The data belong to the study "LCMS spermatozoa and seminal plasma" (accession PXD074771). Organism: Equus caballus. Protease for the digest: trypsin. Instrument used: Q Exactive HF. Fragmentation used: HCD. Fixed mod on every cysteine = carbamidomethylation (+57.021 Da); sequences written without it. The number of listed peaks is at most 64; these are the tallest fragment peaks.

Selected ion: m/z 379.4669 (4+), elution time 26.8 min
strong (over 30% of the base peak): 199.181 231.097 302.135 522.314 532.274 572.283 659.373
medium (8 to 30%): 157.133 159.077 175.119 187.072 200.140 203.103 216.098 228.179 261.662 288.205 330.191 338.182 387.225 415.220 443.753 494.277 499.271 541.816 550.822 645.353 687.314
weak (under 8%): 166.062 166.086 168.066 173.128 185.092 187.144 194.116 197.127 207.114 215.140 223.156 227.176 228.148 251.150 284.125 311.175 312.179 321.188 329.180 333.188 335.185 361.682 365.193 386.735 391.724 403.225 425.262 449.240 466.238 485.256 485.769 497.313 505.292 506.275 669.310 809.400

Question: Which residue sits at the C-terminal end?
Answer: The residue is arginine (R).

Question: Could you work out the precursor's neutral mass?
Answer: 1513.838 Da, obtained as 4 × (m/z − 1.00728).

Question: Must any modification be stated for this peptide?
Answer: The answer is no.

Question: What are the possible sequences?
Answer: TEAILTNIHPLHR, probability 99%

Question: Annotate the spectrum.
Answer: 175.119 = y1, 187.144 = internal LT-28, 197.127 = internal LT-18, 199.181 = internal IL-28, 203.103 = a2, 215.140 = internal LT, 216.098 = internal TN, 223.156 = internal IH-28, 227.176 = internal IL, 231.097 = b2, 251.150 = internal IH, 261.662 = y4^2, 284.125 = b3-18, 302.135 = b3, 312.179 = y2, 329.180 = internal LTN, 330.191 = y5^2, 365.193 = internal NIH, 386.735 = y6^2, 387.225 = a4, 415.220 = b4, 425.262 = y3, 443.753 = y7^2, 466.238 = internal TNIH, 485.769 = y8-17^2, 494.277 = y8^2, 505.292 = y4-17, 522.314 = y4, 541.816 = y9-18^2, 550.822 = y9^2, 659.373 = y5

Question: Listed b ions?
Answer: b2, b3 and b4.

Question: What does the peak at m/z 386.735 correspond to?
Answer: The ion y6^2 accounts for m/z 386.735: the last 6 residues (IHPLHR), charge 2+.

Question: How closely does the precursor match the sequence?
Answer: The deviation from the calculated m/z of 379.4664 is +1.3 ppm.

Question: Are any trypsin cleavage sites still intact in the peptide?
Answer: The peptide contains none.